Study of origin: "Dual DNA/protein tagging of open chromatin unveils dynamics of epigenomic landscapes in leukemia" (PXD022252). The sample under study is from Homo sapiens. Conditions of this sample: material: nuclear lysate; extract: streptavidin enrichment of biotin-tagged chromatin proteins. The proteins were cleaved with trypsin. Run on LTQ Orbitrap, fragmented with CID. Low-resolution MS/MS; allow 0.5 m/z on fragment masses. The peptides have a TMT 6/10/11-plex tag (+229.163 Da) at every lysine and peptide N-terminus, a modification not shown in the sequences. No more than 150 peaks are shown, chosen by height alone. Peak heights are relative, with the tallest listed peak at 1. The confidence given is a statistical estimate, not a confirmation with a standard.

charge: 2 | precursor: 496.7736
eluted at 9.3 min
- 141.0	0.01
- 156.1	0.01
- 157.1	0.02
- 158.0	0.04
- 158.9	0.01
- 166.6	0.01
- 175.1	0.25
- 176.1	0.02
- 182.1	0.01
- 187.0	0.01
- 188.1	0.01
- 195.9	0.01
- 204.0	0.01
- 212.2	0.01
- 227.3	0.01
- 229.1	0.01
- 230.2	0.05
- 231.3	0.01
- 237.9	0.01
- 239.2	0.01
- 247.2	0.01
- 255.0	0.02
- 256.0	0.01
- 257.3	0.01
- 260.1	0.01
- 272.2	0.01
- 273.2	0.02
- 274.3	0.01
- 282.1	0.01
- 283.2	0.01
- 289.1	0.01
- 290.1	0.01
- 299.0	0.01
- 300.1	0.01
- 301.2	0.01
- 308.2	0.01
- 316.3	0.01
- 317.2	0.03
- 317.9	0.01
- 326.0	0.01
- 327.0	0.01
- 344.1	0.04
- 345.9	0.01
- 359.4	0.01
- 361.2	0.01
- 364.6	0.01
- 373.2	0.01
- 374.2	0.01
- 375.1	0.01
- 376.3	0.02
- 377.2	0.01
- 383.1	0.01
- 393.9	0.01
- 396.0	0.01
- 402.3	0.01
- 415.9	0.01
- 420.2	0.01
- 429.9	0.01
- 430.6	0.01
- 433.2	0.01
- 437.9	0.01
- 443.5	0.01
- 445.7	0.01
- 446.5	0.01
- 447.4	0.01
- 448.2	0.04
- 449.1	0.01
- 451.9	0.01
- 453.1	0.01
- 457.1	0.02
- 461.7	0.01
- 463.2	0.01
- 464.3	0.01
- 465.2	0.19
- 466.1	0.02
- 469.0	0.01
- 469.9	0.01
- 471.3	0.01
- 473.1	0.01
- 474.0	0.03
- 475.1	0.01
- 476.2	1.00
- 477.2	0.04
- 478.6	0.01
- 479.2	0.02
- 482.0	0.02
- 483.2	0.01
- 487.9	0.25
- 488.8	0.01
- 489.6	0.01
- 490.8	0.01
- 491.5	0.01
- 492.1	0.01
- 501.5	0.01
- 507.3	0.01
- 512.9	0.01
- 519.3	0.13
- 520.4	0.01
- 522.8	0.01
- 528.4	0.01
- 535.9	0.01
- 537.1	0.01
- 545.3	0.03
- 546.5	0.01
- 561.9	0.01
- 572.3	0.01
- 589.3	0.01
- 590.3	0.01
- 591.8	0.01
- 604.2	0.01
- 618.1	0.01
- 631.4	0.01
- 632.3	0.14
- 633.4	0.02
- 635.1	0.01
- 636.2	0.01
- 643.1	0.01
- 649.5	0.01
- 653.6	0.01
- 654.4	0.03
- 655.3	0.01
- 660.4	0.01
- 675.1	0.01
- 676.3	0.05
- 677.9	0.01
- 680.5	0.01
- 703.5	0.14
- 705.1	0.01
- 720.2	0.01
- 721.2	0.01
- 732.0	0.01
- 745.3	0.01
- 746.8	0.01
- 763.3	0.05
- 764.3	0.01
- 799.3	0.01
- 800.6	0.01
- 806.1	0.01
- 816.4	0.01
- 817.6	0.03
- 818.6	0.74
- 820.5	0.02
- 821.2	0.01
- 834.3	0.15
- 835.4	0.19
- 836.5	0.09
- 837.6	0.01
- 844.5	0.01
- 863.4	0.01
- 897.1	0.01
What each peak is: 158.0 = y(1)-NH3+, 175.1 = y(1)+, 317.2 = b(1)+, 344.1 = y(3)-NH3+, 448.2 = b(2)+, 449.1 = b(2)+ 13C, 487.9 = prec-H2O++, 519.3 = b(3)+, 520.4 = b(3)+ 13C, 545.3 = y(5)+, 632.3 = b(4)+, 633.4 = b(4)+ 13C, 676.3 = y(6)+, 703.5 = b(5)+, 818.6 = b(6)+
ID: SMALADR
Estimated probability: 99%
Calculated mass: 991.5324 Da; Error: +0.3 ppm; Explained intensity: 42%; Protein match: ATP-dependent RNA helicase DDX55 (DDX55, Q8NHQ9); Location: 409-415; Organism: Homo sapiens; Neutral mass: 991.533 Da